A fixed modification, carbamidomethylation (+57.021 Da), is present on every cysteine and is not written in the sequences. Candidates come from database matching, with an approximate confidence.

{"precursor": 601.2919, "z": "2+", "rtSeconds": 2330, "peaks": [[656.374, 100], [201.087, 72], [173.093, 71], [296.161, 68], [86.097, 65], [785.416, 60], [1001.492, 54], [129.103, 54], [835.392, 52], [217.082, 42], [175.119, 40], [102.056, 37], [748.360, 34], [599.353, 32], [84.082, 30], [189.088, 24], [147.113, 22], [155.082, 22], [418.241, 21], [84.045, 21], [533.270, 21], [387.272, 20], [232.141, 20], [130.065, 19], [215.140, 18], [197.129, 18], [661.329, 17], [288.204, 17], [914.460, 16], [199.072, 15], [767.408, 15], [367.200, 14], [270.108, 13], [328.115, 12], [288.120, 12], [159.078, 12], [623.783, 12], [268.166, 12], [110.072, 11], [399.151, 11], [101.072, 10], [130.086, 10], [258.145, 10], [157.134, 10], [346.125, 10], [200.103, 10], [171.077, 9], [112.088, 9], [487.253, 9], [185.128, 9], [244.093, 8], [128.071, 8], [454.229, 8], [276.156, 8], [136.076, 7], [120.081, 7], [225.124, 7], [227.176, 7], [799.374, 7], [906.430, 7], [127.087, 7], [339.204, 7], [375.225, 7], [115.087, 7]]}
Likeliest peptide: AESEEGPDVLR, probability 90%
Modifications: none | Elemental formula: C49H80N14O21 | Error: +5.8 ppm | Stretches of unproven order: A1-E2, P7-D8
Interpreted peaks: y(1) at 175.119 | y(2) at 288.204 | y(3) at 387.272 | y(5) at 599.353 | y(6) at 656.374 | y(7) at 785.416 | y(8) at 914.460 | y(9) at 1001.492 | b(2) at 201.087 | b(3) at 288.120 | y(7)-H2O at 767.408 | b(3)-H2O at 270.108 | b(4)-H2O at 399.151 | a(2) at 173.093 | internal GP-CO at 127.087 | internal GP at 155.082 | internal ES-CO at 189.088 | internal ES-H2O at 199.072 | internal ES at 217.082 | internal ESE-H2O at 328.115 | internal ESE at 346.125 | imm. E-H2O at 84.045 | imm. L/I at 86.097 | imm. E at 102.056 | imm. R-NH3 at 112.088

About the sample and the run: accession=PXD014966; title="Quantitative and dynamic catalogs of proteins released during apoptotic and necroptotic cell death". Sample from Homo sapiens. Conditions of this sample: time: 7 h; method: label-free. Peptides were generated by digestion with trypsin. MS2 fragmentation method: HCD.